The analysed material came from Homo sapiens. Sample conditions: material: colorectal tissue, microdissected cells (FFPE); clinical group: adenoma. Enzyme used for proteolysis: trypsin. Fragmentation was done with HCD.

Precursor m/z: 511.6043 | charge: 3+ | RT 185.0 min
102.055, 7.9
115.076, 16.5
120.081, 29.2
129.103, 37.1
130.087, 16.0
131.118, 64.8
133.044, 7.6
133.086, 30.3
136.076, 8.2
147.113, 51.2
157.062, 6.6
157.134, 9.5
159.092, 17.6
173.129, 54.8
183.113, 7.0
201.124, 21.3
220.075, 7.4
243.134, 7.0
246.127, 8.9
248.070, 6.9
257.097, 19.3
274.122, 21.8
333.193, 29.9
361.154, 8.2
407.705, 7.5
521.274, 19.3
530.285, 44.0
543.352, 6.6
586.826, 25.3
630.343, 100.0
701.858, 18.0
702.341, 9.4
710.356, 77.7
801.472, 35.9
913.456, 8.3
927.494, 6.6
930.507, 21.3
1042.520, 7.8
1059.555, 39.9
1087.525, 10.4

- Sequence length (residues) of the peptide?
  12 residues long.

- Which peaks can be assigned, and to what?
    147.11 y1+ +K
  333.19 y2+ +W
  801.47 y6+
  930.51 y7+ +E
  1059.56 y8+ +E
  530.29 y8++
  586.83 y9++ +L
  630.34 y10++ +S
  710.36 y11++ +C(cam)
  274.12 b2+ +LC(cam)
  361.15 b3+ +S
  1087.53 b9+
  129.10 y1-H2O+
  130.09 y1-NH3+
  521.27 y8-H2O++
  246.13 a2+
  173.13 internal SL-CO
  183.11 internal SL-H2O
  201.12 internal SL
  220.08 internal C(cam)S-CO
  243.13 internal LE
  248.07 internal C(cam)S
  102.06 immonium E
  133.04 immonium C(cam)
  159.09 immonium W

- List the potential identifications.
  1) LC(cam)SLEEAQRIWK (high)

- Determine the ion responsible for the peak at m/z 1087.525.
  The ion at m/z 1087.525 is b9+, corresponding to the first 9 residues (LCSLEEAQR), charge 1+.

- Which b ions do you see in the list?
  b2, b3 and b9.